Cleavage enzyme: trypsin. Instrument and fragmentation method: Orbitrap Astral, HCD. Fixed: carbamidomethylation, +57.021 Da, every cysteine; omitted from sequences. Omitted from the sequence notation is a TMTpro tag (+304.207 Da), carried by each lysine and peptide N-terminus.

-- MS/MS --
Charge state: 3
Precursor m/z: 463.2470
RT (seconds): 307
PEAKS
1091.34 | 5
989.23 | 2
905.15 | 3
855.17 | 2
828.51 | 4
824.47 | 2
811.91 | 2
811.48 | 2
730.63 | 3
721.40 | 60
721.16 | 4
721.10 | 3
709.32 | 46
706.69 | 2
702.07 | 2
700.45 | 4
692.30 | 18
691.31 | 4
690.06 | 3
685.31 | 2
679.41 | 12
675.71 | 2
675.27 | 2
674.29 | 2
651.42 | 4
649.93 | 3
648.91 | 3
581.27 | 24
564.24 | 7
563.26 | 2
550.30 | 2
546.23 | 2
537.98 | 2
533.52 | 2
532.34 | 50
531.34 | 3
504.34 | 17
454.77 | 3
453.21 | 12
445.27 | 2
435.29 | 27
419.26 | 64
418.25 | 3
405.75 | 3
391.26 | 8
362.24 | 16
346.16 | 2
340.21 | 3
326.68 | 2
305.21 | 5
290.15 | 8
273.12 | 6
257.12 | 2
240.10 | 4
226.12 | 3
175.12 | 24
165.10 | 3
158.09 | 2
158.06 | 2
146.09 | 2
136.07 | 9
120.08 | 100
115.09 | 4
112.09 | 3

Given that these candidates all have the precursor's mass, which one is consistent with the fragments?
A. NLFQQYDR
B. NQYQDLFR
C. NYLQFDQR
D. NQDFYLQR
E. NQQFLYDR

The answer is A.

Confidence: secure
Labelled peaks: 175.12 y1 | 290.15 y2 | 453.21 y3 | 581.27 y4 | 709.32 y5 | 419.26 b1 | 532.34 b2 | 679.41 b3 | 158.09 y1-NH3 | 273.12 y2-NH3 | 563.26 y4-H2O | 564.24 y4-NH3 | 691.31 y5-H2O | 692.30 y5-NH3 | 346.16 y5-H2O++ | 391.26 a1 | 504.34 a2 | 651.42 a3 | 257.12 internal QQ | 112.09 immonium R-NH3 | 120.08 immonium F | 136.07 immonium Y | 305.21 whole tag